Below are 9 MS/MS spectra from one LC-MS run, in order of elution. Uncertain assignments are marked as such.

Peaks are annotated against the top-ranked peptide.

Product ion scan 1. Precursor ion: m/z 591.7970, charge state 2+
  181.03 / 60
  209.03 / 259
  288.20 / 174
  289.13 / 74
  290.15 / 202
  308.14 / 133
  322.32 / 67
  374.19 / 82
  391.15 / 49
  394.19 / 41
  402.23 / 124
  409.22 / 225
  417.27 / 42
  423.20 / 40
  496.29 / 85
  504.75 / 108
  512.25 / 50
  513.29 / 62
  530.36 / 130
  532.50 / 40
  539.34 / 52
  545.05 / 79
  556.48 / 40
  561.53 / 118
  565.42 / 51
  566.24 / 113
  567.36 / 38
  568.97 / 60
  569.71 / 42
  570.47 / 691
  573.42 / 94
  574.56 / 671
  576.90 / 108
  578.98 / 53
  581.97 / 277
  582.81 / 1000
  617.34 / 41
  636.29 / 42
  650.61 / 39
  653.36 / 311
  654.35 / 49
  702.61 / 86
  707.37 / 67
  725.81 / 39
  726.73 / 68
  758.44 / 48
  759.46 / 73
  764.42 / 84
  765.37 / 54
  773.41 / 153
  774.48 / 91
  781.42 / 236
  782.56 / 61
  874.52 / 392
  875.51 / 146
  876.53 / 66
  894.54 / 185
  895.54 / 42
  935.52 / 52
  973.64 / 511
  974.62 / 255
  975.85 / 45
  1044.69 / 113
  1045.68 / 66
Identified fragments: 289.13 b(3), 322.32 y(2), 374.19 a(4), 402.23 b(4), 409.22 y(3), 504.75 y(8)²⁺ or b(9)²⁺, 512.25 b(5)-H2O, 513.29 b(5)-NH3, 530.36 b(5), 566.24 y(4), 567.36 y(4) 13C, 582.81 p-H2O²⁺, 617.34 b(6), 636.29 y(5)-NH3, 653.36 y(5), 654.35 y(5) 13C, 764.42 y(6)-NH3, 765.37 y(6)-NH3 13C, 781.42 y(6), 782.56 y(6) 13C, 894.54 y(7), 895.54 y(7) 13C
Rank 1: SSNLQSR[Deamidated]SFR
How sure: high, 90%

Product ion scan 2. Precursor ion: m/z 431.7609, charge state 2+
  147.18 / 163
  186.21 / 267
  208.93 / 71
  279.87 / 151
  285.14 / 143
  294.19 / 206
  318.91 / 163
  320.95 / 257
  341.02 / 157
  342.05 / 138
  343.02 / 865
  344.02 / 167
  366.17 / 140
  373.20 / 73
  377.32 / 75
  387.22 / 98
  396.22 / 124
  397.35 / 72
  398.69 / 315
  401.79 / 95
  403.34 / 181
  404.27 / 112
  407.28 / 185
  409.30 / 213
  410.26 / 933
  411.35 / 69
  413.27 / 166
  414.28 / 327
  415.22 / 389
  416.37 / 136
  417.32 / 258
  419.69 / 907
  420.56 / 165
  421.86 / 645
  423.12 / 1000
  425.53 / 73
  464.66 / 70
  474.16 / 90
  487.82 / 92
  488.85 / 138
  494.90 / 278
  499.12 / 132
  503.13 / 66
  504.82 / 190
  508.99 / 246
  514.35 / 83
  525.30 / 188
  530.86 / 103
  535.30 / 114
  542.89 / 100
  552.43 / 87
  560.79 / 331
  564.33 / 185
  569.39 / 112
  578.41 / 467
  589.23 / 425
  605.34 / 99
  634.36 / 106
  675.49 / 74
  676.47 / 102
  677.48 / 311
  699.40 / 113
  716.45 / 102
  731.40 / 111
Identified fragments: 147.18 y(1), 186.21 b(2), 285.14 b(3), 294.19 y(2), 407.28 y(3), 423.12 p-H2O²⁺, 569.39 b(5), 578.41 y(4), 677.48 y(5), 699.40 b(6)-NH3, 716.45 b(6)
Rank 1: ANVK[Carbamyl]IFK
How sure: high, 85%

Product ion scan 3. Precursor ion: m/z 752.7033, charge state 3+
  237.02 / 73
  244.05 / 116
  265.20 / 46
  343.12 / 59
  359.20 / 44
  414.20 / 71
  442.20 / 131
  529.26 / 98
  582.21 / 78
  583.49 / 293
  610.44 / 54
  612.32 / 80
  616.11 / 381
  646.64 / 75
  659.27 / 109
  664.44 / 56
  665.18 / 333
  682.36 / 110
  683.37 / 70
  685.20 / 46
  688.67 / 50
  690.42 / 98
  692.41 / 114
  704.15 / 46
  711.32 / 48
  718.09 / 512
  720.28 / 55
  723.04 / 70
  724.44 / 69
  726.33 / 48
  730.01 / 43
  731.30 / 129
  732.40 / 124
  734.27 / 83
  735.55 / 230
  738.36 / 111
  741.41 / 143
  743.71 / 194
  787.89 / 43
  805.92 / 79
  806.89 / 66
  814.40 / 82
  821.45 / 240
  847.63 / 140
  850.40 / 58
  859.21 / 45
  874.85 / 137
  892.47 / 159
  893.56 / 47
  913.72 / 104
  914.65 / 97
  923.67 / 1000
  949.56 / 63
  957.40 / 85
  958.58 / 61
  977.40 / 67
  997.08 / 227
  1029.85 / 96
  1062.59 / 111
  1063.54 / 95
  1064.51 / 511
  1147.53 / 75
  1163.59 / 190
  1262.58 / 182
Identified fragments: 237.02 a(2), 265.20 b(2), 583.49 y(5) or y(16)³⁺, 616.11 b(10)²⁺ or y(17)³⁺, 664.44 y(6)-H2O, 682.36 y(6), 787.89 b(14)²⁺, 805.92 y(15)²⁺, 874.85 y(16)²⁺, 949.56 b(17)-H2O²⁺
Rank 1: TYFPHFDVSHGSAQVK[Carbamidomethyl]GHGK
How sure: low, 40%
Lower-ranked matches: TYFPHFDVSHGSAQVKGH[Carbamidomethyl]GK (very low, 30%)
The peaks do not settle the modification site.

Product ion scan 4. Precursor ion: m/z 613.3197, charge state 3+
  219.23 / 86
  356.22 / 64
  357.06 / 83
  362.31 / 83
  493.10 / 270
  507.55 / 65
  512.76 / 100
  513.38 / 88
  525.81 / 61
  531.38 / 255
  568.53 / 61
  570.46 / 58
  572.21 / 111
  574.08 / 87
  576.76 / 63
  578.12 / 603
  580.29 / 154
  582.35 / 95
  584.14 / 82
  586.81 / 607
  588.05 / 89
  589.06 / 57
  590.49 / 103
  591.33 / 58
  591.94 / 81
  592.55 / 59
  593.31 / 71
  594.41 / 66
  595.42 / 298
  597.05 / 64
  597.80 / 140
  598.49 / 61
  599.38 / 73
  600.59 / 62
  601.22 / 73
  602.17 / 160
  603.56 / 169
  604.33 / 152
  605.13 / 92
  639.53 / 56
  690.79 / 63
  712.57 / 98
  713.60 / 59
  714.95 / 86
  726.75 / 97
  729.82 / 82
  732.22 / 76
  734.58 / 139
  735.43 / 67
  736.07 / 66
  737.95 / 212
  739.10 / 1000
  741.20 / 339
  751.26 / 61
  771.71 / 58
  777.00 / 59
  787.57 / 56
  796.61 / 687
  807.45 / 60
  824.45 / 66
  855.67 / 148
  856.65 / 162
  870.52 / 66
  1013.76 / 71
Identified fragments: no assignments
Rank 1: no reliable match

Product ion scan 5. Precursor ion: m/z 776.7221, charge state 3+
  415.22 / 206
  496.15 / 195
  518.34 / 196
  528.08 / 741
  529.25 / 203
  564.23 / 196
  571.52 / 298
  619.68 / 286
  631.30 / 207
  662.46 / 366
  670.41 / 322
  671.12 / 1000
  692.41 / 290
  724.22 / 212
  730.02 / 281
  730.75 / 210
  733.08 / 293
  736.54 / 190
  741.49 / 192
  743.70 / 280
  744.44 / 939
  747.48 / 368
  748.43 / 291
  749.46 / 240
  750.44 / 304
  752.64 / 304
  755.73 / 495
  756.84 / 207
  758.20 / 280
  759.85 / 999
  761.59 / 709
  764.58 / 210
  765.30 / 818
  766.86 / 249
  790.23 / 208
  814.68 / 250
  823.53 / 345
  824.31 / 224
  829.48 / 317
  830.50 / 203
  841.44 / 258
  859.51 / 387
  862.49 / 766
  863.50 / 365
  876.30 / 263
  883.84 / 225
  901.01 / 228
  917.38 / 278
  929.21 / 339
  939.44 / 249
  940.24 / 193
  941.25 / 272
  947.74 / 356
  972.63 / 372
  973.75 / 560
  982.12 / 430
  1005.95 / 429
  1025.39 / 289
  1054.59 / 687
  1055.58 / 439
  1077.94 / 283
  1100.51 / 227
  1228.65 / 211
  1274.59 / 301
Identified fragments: 528.08 y(8)²⁺, 564.23 y(4), 571.52 y(9)²⁺, 692.41 y(5), 741.49 b(13)-H2O²⁺, 750.44 b(13)²⁺, 814.68 y(14)²⁺, 829.48 y(6), 830.50 y(6) 13C, 841.44 b(7)-H2O, 859.51 b(7), 947.74 b(16)²⁺, 972.63 b(8), 1054.59 y(8), 1055.58 y(8) 13C, 1077.94 b(18)²⁺, 1100.51 b(9), 1228.65 y(10), 1274.59 b(11)
Rank 1: IRENM[Carbamidomethyl]ASLQSSPQHQELFR
How sure: very low, 35%
Lower-ranked matches: [Carbamidomethyl]-IRENMASLQSSPQHQELFR (very low, 25%); IRE[Carbamidomethyl]NMASLQSSPQHQELFR (very low, 10%)
The peaks do not settle the modification site.

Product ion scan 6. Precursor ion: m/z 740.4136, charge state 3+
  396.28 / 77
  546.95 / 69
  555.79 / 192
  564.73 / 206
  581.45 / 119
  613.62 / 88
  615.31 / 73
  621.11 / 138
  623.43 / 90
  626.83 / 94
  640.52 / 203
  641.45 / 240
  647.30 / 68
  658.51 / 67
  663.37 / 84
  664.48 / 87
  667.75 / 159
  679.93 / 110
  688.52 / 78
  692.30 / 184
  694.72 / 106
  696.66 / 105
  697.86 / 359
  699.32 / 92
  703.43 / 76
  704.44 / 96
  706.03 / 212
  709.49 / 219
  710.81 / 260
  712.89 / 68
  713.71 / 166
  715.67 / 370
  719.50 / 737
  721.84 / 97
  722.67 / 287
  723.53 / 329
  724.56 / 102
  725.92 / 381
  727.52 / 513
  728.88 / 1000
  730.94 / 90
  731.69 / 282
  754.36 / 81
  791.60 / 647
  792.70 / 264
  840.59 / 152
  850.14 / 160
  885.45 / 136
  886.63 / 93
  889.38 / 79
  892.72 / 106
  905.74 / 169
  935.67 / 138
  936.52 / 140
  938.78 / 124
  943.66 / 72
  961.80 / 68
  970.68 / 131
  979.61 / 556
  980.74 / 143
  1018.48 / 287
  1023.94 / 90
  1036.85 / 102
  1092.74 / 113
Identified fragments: 396.28 y(7)²⁺, 546.95 y(10)²⁺, 581.45 y(5), 615.31 b(6), 621.11 b(11)²⁺, 658.51 y(12)-H2O²⁺, 664.48 b(12)²⁺, 667.75 y(12)²⁺, 697.86 y(18)³⁺, 706.03 b(13)-H2O²⁺, 754.36 b(7)-NH3 or b(14)-H2O²⁺, 791.60 y(7), 792.70 y(7) 13C, 892.72 y(8), 979.61 y(9), 980.74 y(9) 13C, 1092.74 y(10)
Rank 1: GAD[Carbamidomethyl]TNVRDKLLSTPLHVAVR
How sure: very low, 20%
Lower-ranked matches: [Carbamidomethyl]-GADTNVRDKLLSTPLHVAVR (very low, 5%)
The peaks do not settle the modification site.

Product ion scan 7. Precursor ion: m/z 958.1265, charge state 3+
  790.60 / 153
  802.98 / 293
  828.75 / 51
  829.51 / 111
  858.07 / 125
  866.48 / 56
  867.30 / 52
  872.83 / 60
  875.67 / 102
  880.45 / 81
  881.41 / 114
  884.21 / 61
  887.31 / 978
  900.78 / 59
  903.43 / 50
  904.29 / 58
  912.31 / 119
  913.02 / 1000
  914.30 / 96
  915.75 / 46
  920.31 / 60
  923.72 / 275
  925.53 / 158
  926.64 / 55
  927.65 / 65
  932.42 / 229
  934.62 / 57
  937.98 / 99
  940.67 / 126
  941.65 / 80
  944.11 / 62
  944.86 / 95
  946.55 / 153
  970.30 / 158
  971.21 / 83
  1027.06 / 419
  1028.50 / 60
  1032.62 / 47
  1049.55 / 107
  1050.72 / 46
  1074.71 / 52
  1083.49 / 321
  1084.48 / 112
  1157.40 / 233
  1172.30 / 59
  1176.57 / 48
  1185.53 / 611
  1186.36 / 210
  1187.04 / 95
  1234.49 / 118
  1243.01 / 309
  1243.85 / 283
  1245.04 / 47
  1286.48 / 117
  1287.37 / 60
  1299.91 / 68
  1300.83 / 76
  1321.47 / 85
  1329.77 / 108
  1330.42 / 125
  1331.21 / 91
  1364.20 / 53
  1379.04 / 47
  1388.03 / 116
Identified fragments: 802.98 y(13)²⁺, 858.07 y(22)³⁺, 875.67 b(16)²⁺ or y(14)-H2O²⁺, 913.02 y(15)²⁺, 1027.06 y(17)²⁺, 1032.62 b(19)²⁺, 1083.49 y(18)²⁺, 1157.40 y(19)²⁺, 1185.53 y(20)²⁺, 1243.01 y(21)²⁺, 1286.48 y(22)²⁺, 1329.77 y(23)²⁺
Rank 1: VDSSNGFLIDGYPREVKQ[Deamidated]GEEFEQK
How sure: low, 55%
Lower-ranked matches: VDSSNGFLIDGYPREVKQGEEFEQ[Deamidated]K (very low, 25%)
The peaks do not settle the modification site.

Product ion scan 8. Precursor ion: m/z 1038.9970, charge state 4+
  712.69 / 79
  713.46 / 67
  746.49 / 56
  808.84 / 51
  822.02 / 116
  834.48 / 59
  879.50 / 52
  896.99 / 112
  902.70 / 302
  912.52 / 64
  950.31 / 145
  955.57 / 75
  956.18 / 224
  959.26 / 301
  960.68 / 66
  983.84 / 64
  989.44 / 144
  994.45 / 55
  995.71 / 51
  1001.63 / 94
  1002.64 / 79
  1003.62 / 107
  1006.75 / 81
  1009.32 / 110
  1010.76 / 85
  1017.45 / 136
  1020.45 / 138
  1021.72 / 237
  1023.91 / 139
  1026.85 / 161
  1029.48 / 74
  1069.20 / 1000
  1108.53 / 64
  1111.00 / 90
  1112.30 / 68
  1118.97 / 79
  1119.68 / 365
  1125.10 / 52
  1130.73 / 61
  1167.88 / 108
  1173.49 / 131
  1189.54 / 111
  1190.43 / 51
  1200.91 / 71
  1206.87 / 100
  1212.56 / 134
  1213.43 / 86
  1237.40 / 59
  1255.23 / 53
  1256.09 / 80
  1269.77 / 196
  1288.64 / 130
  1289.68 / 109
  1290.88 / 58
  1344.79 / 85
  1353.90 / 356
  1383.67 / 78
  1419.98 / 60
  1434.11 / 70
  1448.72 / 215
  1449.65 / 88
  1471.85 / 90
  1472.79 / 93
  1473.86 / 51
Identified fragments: no assignments
Rank 1: unknown

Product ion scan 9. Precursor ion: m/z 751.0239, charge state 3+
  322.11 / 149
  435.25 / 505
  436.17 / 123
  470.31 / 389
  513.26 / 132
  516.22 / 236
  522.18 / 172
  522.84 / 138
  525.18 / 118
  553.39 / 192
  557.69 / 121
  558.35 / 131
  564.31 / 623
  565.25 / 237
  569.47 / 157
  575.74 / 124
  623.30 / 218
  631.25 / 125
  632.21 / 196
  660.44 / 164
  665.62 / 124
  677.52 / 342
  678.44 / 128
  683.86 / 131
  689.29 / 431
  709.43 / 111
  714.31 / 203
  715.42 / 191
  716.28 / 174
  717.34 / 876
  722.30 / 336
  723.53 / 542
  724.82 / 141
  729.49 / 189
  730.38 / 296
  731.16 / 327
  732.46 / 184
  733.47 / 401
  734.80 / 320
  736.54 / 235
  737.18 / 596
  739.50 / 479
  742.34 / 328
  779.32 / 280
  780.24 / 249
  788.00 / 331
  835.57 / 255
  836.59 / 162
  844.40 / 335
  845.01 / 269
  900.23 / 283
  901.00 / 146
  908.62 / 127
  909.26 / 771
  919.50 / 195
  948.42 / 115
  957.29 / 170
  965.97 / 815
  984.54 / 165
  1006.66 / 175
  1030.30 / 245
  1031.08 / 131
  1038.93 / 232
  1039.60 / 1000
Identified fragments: 322.11 y(2), 435.25 y(3), 436.17 y(3) 13C, 522.18 b(11)²⁺, 557.69 b(12)²⁺, 564.31 y(4), 565.25 y(4) 13C, 569.47 y(9)²⁺, 623.30 b(13)²⁺, 677.52 y(5), 678.44 y(5) 13C, 730.38 y(6)-H2O, 788.00 b(16)²⁺, 844.40 b(17)²⁺, 909.26 b(18)²⁺, 919.50 y(7), 1006.66 y(8), 1038.93 b(20)²⁺
Rank 1: HSGDFGADAQGAMSK[Carbamyl]ALELFR
How sure: high, 90%

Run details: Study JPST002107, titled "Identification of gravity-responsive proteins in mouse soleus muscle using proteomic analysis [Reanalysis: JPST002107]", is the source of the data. Sample origin: Mus musculus. Recorded for this sample: strain: C57BL/6J; material: soleus muscle; treatment: hypergravity. Proteins were digested with trypsin. The spectra were recorded on LTQ Orbitrap Elite. Low-resolution MS/MS; allow 0.5 m/z on fragment masses.